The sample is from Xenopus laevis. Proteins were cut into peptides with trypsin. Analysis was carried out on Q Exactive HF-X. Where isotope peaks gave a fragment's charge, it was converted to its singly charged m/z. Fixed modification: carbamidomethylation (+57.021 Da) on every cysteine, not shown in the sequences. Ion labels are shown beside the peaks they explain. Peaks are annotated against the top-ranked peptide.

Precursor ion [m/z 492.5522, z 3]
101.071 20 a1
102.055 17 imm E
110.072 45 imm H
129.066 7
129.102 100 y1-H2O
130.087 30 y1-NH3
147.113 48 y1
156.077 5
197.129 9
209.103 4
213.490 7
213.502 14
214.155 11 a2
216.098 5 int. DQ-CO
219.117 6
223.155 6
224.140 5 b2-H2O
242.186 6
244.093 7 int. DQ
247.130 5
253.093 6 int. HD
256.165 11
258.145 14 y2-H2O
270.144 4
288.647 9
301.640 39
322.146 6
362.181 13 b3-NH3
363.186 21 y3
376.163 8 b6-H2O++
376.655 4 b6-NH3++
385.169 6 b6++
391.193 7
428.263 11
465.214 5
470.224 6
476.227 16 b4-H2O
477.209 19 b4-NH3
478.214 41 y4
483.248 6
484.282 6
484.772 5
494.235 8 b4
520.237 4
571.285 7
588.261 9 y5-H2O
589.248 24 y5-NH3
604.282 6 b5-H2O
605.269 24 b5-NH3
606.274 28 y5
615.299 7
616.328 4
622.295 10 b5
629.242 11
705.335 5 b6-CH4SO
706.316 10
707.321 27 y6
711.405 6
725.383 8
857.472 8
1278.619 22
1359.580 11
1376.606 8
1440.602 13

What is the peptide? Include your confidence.
QIHDQM(ox)TQDSEK
Posterior probability: 99%
Runners-up: none in contention